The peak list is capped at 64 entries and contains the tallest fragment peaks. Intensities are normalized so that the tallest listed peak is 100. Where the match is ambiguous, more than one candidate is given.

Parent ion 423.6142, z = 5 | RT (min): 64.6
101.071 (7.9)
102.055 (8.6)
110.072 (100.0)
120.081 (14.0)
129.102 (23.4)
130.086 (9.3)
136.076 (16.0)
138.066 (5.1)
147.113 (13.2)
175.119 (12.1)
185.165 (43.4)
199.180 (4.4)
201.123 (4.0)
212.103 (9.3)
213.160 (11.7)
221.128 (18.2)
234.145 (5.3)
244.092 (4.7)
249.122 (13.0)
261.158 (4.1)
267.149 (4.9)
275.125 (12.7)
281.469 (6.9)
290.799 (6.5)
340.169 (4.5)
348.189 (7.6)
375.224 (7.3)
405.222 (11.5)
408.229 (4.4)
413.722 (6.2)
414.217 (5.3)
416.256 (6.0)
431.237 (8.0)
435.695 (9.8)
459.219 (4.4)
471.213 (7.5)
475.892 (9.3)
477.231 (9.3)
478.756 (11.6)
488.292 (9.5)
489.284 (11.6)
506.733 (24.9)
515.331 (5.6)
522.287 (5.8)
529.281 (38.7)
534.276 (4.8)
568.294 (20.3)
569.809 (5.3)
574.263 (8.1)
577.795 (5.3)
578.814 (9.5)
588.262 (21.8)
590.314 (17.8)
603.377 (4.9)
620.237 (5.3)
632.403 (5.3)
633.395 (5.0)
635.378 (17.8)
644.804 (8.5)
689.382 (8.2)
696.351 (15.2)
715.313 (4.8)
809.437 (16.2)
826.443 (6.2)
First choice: HHEESIHAAYIHVIENSK (99%)
PTMs: none
Formula: C93H140N28O29
Calculated mass: 2113.0341 Da
Precursor error: +0.2 ppm
Intensity explained: 48%
Bonds covered: 13 of 17
From protein: Phospholipase D1 (Pld1, Q9Z280)
Measured neutral mass: 2113.035 Da
Order taken from the database: E3-S5, I6-H7
Ion assignments: 110.072 immonium H | 506.733 b9²⁺ | 129.102 y1-H2O | 588.262 b10²⁺ | 590.314 y5 | 136.076 immonium Y | 147.113 y1 | 275.125 b2 | 435.695 b7²⁺ | 477.231 y4 | 475.892 b12³⁺ | 130.086 y1-NH3 | 102.055 immonium E | 644.804 b11²⁺ | 689.382 y6 | 348.189 y3 | 471.213 b8²⁺ | 290.799 b7³⁺ | 413.722 y7²⁺ | 826.443 y7 | 620.237 b5 | 234.145 y2 | 138.066 b2²⁺ | 715.313 b6-H2O | 244.092 int EN | 459.219 y4-H2O | 201.123 int SI
Likely interfering peptide: LVTFLQHQQR/3 at m/z 423.91, with 175.119 y1 | 213.160 b2 | 431.237 y3 | 568.294 y4 | 696.351 y5 | 809.437 y6

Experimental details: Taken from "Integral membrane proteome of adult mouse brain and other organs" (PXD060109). The sample material stems from Mus musculus. Recorded for this sample: genotype: wild type; material: intestine; extract: integral membrane fraction (carbonate-extracted); time: adult. Enzyme: trypsin.